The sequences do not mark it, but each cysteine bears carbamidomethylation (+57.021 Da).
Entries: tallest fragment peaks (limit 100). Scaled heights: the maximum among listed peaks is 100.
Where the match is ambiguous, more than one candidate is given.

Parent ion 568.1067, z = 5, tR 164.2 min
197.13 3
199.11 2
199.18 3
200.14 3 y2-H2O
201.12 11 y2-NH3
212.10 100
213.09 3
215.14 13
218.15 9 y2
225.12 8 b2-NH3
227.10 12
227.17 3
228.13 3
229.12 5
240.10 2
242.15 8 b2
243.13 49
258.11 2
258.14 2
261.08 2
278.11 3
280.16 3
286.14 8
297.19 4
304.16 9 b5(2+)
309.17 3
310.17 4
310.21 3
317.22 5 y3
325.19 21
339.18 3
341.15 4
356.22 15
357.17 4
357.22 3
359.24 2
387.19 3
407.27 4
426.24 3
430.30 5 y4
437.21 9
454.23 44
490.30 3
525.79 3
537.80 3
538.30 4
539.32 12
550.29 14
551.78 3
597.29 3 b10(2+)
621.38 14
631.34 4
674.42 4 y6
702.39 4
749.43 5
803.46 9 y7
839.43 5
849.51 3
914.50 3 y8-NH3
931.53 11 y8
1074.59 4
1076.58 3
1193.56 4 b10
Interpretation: LQVEHPVTECITGLDLVQEMILVAK with an M+1 precursor 0.90
PTMs: only the fixed ones
Monoisotopic mass: 2834.4922 Da
Share of listed intensity explained: 18%
Bonds covered: 9 of 24
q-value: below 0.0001
Taxon: Mus musculus

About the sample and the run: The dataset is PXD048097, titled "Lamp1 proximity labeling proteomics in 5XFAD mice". Sample source (organism): Mus musculus. Sample details: treatment: proximity labeling with Lamp1 bait. The protein sample was treated with trypsin for digestion. The spectra come from Q Exactive, and fragmentation was by HCD.